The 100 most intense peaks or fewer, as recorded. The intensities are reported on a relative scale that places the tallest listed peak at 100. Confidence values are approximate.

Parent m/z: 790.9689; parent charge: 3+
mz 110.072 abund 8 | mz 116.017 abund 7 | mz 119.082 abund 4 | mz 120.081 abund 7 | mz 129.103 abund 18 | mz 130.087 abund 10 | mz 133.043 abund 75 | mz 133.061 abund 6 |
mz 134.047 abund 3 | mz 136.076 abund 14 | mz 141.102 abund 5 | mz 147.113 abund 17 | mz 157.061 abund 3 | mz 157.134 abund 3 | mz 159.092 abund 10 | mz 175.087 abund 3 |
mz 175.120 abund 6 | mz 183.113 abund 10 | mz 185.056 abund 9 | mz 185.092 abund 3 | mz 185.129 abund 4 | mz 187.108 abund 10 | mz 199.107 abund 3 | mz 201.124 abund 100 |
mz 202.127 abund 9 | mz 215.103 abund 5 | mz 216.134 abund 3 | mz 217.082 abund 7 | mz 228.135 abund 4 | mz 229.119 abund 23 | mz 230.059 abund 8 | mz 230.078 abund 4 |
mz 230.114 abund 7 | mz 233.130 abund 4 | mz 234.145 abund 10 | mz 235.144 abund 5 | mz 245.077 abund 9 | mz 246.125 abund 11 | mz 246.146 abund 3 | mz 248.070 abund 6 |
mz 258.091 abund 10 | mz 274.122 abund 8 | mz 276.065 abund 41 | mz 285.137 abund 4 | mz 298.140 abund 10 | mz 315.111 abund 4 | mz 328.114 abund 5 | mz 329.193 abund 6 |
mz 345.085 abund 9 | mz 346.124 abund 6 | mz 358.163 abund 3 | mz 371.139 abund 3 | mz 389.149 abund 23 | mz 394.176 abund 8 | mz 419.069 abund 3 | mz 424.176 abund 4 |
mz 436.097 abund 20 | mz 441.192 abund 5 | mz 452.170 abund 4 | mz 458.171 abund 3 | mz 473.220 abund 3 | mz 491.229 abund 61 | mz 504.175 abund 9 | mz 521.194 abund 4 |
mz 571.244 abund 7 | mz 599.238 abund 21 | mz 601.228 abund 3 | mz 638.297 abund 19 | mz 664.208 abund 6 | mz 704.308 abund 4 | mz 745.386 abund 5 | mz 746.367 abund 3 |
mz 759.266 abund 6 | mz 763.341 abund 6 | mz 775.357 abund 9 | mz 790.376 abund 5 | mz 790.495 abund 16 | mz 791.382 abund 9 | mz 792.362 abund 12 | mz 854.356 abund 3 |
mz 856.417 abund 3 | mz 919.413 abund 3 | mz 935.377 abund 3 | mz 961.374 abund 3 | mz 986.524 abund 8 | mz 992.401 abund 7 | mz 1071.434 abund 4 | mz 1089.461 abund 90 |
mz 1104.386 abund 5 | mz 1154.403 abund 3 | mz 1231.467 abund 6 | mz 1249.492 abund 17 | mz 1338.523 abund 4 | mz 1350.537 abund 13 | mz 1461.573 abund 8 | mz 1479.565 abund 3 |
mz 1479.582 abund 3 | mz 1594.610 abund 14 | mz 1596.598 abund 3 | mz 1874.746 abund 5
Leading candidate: DLC[Carbamidomethyl]DC[Carbamidomethyl]LDETC[Carbamidomethyl]PGC[Carbamidomethyl]HFPC[Carbamidomethyl]SK (confidence 0.99)
Formula: C94H143N27O35S5; Calculated monoisotopic mass: 2369.8843 Da; Precursor error: +0.2 ppm; Cleavages seen: 16 of 18; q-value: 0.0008; Measured neutral mass: 2369.885 Da
Peak identities:
110.072: Imm-H
120.081: Imm-F
129.103: y1-H2O
130.087: y1-NH3
133.043: Imm-C(cam)
134.047: Imm-C(cam) isotope
147.113: y1
201.124: a2
202.127: a2 isotope
216.134: y2-H2O
217.082: internal-DE-CO
229.119: b2
230.059: internal-C[Carbamidomethyl]S-H2O
234.145: y2
245.077: internal-DE
246.125: internal-LC[Carbamidomethyl]-CO
248.070: internal-C[Carbamidomethyl]S
258.091: internal-C[Carbamidomethyl]P
274.122: internal-LC[Carbamidomethyl]
276.065: internal-C[Carbamidomethyl]D
285.137: internal-HF
315.111: internal-C[Carbamidomethyl]PG
328.114: internal-DET-H2O
346.124: internal-DET
358.163: internal-LDE
371.139: b3-H2O
389.149: b3
394.176: y3
436.097: internal-C[Carbamidomethyl]DC[Carbamidomethyl]
452.170: internal-PGC[Carbamidomethyl]H
473.220: y4-H2O
491.229: y4
504.175: b4
599.238: internal-PGC[Carbamidomethyl]HF
638.297: y5
664.208: b5
775.357: y6
854.356: y14^2
992.401: y8
1089.461: y9
1249.492: y10
1350.537: y11
1461.573: y12-H2O
1479.582: y12
1594.610: y13

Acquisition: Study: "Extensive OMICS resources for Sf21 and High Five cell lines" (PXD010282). The study's record names Spodoptera frugiperda and Trichoplusia ni. Sample details: strain: Sf21; material: cells; extract: tryptic peptides, high pH reversed-phase prefractionated; method: MaxQuant Andromeda peak list, HCD FTMS. Proteolysis: trypsin. Charge deconvolution was applied to those fragments whose charge was readable.